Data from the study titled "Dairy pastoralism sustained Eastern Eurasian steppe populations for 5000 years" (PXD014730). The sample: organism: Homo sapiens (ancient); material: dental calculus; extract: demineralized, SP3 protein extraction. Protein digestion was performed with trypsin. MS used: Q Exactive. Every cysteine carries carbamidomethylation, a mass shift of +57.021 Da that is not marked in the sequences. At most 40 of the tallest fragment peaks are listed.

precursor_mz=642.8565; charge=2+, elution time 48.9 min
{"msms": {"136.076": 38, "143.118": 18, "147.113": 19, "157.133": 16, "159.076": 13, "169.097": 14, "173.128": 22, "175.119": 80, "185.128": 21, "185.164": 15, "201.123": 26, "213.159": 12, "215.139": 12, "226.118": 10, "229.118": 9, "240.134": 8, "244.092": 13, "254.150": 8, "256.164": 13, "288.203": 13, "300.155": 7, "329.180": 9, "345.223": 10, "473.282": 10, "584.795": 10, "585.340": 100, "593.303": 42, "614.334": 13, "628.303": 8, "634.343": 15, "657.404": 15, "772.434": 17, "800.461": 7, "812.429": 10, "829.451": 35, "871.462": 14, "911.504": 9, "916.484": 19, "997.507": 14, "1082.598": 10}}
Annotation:
y1	175.119
y2	288.203
y4	473.282
y6	657.404
y7	772.434
y11(2+)	585.340
b3	244.092
b6	628.303
b8	812.429
b10	997.507
y8-NH3	911.504
a2	159.076
prec-NH3(2+)	634.343
internal-AI-CO	157.133
internal-AI	185.128
internal-DAI	300.155
Best hit: DAGLRDAIGQIR
Reliability: 99%
Formula: C53H93N19O18
Calculated mass: 1283.6946 Da
Precursor mass error: +3.0 ppm
Intensity explained: 48%
Bond coverage: 7 of 11
Measured neutral mass: 1283.698 Da
Residues whose order the peaks leave open: A2-G3, L4-R5, A7-I8, G9-Q10